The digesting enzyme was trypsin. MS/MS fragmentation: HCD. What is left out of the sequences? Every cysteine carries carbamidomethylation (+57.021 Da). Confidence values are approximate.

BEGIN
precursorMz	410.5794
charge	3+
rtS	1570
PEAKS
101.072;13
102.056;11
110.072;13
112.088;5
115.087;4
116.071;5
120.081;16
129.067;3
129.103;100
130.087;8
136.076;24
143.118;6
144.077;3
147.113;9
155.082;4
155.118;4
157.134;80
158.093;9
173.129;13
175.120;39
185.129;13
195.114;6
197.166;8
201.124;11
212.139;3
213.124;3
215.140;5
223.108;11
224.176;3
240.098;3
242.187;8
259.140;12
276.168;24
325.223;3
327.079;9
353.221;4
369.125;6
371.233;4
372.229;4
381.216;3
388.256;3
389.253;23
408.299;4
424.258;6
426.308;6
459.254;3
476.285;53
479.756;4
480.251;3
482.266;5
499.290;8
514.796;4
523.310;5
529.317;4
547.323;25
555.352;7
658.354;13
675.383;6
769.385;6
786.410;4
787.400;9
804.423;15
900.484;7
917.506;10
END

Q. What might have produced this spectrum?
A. AIKIEQASLTR (firm, 99%)

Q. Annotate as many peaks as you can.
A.
a2: 157.134
y4: 476.285
y1: 175.120
y5: 547.323
y2: 276.168
y3: 389.253
y7: 804.423
b2: 185.129
y6-NH3: 658.354
imm. Q: 101.072
int. SL-CO: 173.129
y2-NH3: 259.140
imm. E: 102.056
int. SL: 201.124
y8: 917.506
y1-NH3: 158.093
y7-NH3: 787.400
int. KIEQ: 499.290
int. IK: 242.187
y8-NH3: 900.484
b5: 555.352
y6: 675.383
b4: 426.308
int. LT: 215.140
y9++: 523.310
imm. R-NH3: 112.088
y7-H2O: 786.410
y9-NH3++: 514.796
int. KIE: 371.233
int. KIE-H2O: 353.221
y3-NH3: 372.229
y5-H2O: 529.317
b4-H2O: 408.299
y8++: 459.254

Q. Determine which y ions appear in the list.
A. y1, y2, y3, y4, y5, y6, y7, y8 and y9.